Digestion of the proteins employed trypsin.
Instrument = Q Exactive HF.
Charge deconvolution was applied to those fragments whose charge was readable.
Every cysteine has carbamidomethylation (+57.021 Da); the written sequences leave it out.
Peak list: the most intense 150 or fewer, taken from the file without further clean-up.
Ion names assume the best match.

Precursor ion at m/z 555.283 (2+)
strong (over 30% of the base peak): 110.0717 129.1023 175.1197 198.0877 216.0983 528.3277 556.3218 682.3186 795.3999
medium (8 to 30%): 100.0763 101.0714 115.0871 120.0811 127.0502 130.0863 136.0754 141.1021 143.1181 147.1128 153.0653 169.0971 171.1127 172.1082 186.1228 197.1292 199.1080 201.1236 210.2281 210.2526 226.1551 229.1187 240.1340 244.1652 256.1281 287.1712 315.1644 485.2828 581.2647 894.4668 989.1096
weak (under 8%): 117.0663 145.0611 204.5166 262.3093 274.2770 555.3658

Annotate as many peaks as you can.
101.0714: imm(Q); 117.0663: a(2); 127.0502: b(2)-H2O; 136.0754: imm(Y); 145.0611: b(2); 175.1197: y(1); 198.0877: b(3)-H2O; 216.0983: b(3); 287.1712: a(4); 315.1644: b(4); 581.2647: y(4); 682.3186: y(5); 795.3999: y(6); 894.4668: y(7)

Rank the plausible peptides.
{"GSAVLTYQDR": "99%"}